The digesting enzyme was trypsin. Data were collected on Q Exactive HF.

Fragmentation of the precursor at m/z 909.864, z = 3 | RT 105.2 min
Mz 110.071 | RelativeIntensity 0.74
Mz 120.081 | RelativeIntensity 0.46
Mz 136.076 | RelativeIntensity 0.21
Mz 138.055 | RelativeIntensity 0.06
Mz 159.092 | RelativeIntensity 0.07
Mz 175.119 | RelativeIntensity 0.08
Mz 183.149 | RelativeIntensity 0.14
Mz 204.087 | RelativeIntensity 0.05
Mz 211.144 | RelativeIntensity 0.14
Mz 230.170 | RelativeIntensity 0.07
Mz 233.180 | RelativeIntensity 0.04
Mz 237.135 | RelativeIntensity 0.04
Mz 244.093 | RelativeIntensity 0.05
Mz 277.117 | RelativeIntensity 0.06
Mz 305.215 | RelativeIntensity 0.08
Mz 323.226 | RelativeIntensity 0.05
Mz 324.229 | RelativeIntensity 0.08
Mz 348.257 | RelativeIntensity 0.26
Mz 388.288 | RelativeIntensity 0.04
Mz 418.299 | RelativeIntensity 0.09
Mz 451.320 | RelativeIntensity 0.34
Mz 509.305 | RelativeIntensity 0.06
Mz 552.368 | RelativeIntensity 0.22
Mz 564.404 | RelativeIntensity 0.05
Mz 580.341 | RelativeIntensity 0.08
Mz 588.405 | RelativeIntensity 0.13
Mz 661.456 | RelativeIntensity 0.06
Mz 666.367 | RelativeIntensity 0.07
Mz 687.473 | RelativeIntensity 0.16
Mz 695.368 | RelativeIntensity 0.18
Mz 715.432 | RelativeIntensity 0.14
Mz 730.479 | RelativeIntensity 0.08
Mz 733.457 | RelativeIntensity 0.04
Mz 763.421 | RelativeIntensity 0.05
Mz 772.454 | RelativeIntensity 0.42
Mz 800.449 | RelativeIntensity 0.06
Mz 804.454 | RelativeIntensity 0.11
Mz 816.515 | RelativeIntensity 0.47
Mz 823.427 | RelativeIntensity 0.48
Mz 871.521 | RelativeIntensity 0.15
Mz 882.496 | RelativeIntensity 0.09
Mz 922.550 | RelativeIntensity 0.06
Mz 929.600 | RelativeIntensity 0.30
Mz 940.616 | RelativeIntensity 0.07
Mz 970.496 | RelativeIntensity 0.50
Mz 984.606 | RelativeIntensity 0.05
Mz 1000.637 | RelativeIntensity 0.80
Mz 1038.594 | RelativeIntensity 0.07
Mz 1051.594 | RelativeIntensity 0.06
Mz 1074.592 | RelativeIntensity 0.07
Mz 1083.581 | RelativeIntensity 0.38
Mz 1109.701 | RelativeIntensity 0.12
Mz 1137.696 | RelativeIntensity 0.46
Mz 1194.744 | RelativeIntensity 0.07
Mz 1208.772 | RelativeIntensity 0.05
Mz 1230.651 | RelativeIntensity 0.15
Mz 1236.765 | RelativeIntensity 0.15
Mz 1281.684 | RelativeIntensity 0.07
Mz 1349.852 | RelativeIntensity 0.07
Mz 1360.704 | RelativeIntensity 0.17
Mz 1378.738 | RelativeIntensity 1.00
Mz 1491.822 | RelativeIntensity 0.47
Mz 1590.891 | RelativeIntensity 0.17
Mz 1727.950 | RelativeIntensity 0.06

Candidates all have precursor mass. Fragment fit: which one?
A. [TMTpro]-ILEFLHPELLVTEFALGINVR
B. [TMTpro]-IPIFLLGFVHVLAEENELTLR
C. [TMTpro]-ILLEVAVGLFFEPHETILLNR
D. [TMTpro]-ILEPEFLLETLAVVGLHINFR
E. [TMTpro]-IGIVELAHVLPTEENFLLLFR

Answer E: [TMTpro]-IGIVELAHVLPTEENFLLLFR. b and y ions with a match: 2 for A, 2 for B, 2 for C, 2 for D and 17 for E.

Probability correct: 99%
Explained peaks: 110.071 Imm-H, 120.081 Imm-F, 175.119 y1, 183.149 LP-CO internal, 211.144 LP internal, 237.135 HV internal, 244.093 EN internal, 305.215 tag ion, 418.299 b1, 588.405 b3, 687.473 b4, 816.515 b5, 922.550 y7, 929.600 b6, 1000.637 b7, 1051.594 y8, 1109.701 a8, 1137.696 b8, 1208.772 a9, 1236.765 b9, 1281.684 y10, 1349.852 b10, 1378.738 y11, 1491.822 y12, 1590.891 y13, 1727.950 y14